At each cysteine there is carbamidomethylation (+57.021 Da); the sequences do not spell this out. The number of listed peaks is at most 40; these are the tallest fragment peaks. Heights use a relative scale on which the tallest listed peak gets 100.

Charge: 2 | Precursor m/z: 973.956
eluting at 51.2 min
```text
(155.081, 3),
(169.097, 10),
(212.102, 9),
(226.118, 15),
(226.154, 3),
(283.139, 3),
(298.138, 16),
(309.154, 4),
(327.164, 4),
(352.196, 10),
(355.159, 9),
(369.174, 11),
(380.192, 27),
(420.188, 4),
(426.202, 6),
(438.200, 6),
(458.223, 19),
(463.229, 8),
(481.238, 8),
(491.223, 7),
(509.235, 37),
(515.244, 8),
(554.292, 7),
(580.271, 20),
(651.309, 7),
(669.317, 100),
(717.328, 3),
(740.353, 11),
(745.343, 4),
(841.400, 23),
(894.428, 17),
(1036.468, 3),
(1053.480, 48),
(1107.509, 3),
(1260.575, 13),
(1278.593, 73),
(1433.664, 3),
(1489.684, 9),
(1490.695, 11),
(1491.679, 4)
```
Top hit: KPAAGEGETPDPQPGGPAEAA [90%]
Formula: C82H127N23O32; Bond coverage: 8 of 20; Neutral mass: 1945.897 Da; Specificity: one end was not made by the enzyme
Identified fragments: y5 458.223, y6 515.244, y8 669.317, y10 894.428, b2 226.154, b6 554.292, b8 740.353, b9 841.400, b11 1053.480, b13 1278.593, b16 1489.684, b16²⁺ 745.343, y8-H2O 651.309, b13-H2O 1260.575, int PG 155.081, int PA 169.097, int PGG 212.102, int PQ 226.118, int QPG 283.139, int PAE 298.138, int PGGP 309.154, int GPAE 355.159, int PAEA 369.174, int PQPG 380.192, int PDPQ 438.200, int PGGPAE 509.235, b16 isotope 1490.695

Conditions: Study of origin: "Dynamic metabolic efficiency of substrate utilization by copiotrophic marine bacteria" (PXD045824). Species listed for the study: Alteromonas macleodii and Ruegeria pomeroyi DSS-3. Conditions of this sample: strain: DSS-3; material: cells; medium: acetate. Proteins were subjected to digestion with trypsin. The measurements were made on Orbitrap Fusion.